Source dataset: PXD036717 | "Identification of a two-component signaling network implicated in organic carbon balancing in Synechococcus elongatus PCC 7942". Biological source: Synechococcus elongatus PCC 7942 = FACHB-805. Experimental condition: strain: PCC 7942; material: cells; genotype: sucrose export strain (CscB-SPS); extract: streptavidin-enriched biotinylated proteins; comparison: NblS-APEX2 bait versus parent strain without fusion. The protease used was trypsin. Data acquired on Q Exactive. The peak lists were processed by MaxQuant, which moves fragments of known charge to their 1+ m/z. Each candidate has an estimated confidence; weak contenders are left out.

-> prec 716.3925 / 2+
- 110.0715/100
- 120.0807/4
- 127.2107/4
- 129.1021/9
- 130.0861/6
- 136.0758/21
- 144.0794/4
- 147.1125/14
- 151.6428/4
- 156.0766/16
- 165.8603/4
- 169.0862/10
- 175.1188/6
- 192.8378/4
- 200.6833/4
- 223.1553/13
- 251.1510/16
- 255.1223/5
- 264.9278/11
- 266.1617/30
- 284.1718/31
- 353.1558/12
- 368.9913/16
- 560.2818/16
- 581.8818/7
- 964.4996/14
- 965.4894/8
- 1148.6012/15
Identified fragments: 147.11 -> y1 +K; 284.17 -> y2 +H; 964.50 -> b8; 1148.60 -> b10 +AI; 129.10 -> y1-H2O; 130.09 -> y1-NH3; 266.16 -> y2-H2O; 223.16 -> internal IH-CO; 251.15 -> internal IH; 110.07 -> imm. H; 120.08 -> imm. F
Rank 1: DRFLFVADAIHK
Confidence: strong
Also possible: n/a
Mods: none | Chemical formula: C67H102N18O17 | Matched intensity: 62% | Bond coverage: 3 of 11 | Protein's organism: Synechococcus elongatus | Precursor neutral mass: 1430.770 Da | Residues the ladder does not order: D1-D8, A9-I10